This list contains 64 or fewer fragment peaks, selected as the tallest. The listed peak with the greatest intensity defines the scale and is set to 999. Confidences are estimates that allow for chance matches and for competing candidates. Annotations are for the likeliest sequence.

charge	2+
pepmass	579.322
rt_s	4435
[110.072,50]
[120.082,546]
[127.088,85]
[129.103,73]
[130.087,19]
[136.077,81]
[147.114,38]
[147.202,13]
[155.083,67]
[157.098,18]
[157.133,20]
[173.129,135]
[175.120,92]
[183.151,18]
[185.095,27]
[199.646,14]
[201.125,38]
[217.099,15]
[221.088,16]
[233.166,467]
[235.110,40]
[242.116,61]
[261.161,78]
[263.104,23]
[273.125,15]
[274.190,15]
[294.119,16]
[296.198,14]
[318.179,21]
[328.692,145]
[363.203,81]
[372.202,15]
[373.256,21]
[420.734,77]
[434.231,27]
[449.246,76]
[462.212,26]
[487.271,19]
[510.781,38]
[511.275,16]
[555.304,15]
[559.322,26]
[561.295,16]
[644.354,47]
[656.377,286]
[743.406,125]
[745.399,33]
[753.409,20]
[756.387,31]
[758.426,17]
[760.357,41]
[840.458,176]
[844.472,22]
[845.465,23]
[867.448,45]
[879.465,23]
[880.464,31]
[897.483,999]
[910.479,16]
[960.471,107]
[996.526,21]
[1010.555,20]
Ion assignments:
y1: 175.120
y2: 274.190
y3: 373.256
y4: 559.322
y5: 656.377
y5 2+: 328.692
y6: 743.406
y6 2+: 372.202
y7: 840.458
y7 2+: 420.734
y8: 897.483
y8 2+: 449.246
y9: 1010.555
b2: 261.161
b3: 318.179
y6-H2O 2+: 363.203
y8-H2O: 879.465
y8-NH3: 880.464
a2: 233.166
GP-CO internal: 127.088
GP internal: 155.083
PS-CO internal: 157.098
PS internal: 185.095
GPS internal: 242.116
Imm-F: 120.082
Suggested sequence: FIGPSPE[Carbamidomethyl]VVR
ID confidence: 0.90
Calculated mass: 1156.6241 Da
Matched intensity: 75%
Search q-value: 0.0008
Protein: Pyruvate carboxylase, mitochondrial (PC, P11498)
Protein positions: 138-147
Observed mass: 1156.629 Da
Order taken from the database: none

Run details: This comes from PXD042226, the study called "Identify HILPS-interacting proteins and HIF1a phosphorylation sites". In terms of species, the sample is from Homo sapiens. Experimental condition: material: RNA pull-down eluate; treatment: bait: biotinylated sense HILPS RNA. Proteins were subjected to digestion with trypsin. Peptides were fragmented with HCD and the spectra were recorded on Q Exactive.